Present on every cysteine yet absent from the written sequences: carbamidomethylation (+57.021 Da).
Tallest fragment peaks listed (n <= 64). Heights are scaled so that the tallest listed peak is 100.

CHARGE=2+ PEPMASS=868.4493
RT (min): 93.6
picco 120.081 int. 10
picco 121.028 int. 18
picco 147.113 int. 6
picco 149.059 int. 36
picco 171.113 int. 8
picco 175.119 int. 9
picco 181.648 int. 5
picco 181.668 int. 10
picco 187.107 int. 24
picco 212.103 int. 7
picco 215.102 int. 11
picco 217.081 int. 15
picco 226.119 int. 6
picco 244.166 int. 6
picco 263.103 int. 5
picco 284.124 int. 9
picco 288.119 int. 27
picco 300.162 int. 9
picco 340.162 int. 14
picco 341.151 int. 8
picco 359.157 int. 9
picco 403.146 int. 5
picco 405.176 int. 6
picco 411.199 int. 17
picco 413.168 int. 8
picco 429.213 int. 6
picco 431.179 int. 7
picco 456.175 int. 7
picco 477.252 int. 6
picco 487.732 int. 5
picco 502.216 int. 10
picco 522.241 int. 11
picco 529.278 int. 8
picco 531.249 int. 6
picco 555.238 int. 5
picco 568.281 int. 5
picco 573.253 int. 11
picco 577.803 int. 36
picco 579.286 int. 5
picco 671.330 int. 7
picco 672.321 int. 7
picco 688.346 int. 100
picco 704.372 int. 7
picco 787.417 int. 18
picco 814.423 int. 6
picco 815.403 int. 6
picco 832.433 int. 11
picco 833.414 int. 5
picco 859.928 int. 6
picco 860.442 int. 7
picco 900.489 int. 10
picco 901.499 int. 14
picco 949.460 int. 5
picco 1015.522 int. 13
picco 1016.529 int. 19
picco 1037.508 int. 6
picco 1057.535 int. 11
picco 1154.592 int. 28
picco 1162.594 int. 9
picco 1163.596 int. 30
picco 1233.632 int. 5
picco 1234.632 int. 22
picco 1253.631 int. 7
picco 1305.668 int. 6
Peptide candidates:
- LWEVSEQLTGVSYPK (prob. 60%)
Neutral mass: 1734.884 Da
Peak annotations:
mz,ion
147.113,y_1
244.166,y_2
429.213,b_3
411.199,b_3-H2O
859.928,parent-NH3²⁺
Probably co-isolated: DVSEAAFDLVPNQAMK (2+), giving b_2 215.102, b_4 431.179, y_4 477.252, b_5 502.216, b_6 573.253, y_6 688.346, y_7 787.417, y_9 1015.522, y_10 1162.594, y_11 1233.632

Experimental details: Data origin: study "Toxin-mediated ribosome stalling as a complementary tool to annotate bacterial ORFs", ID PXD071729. The biological material was derived from Mycobacterium tuberculosis H37Rv. The protein sample was treated with trypsin for digestion. Note that the instrument was Orbitrap Eclipse.